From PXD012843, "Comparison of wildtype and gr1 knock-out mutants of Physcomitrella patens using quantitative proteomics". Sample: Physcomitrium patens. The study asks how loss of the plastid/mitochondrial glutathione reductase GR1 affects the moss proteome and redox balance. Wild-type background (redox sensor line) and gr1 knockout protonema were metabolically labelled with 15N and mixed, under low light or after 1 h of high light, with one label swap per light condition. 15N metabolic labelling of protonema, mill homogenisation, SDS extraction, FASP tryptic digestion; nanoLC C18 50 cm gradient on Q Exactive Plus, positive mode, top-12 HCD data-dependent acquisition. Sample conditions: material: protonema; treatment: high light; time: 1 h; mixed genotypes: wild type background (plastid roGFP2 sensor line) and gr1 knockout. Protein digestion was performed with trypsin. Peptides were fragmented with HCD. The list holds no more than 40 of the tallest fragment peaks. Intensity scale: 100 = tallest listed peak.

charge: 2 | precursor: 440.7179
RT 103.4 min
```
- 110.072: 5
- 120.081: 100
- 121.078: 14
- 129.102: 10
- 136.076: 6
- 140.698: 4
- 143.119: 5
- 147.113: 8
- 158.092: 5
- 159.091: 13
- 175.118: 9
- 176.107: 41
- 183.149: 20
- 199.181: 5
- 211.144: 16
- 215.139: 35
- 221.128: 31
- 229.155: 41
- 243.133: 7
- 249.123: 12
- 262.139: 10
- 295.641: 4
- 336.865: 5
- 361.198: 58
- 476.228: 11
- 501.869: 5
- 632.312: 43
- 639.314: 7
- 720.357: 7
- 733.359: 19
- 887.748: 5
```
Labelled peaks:
- y1, 175.118
- y2, 361.198
- y3, 476.228
- y5, 632.312
- y6, 733.359
- b2, 249.123
- y1-NH3, 158.092
- a2, 221.128
- imm(F), 120.081
- imm(W), 159.091
Interpretation: FTGVDWR [0.99]
Precursor neutral mass: 879.421 Da